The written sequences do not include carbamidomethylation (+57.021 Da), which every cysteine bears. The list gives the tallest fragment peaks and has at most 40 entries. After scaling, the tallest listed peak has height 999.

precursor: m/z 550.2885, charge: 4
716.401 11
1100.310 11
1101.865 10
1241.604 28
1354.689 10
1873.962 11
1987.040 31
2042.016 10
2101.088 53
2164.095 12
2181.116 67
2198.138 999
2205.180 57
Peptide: EPGLTK[Lactyl]EDDALLQRAGIDGK (0.30)
Neutral mass: 2197.125 Da
Fragment annotation: 716.401 [y7]; 1241.604 [b11]; 1354.689 [b12 +L]; 2198.138 [precursor]

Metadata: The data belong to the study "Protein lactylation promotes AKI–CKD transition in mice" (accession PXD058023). This sample is of Mus musculus origin. Recorded for this sample: material: kidney. The proteins underwent trypsin digestion. MS used: timsTOF Pro. Charge deconvolution was applied to those fragments whose charge was readable.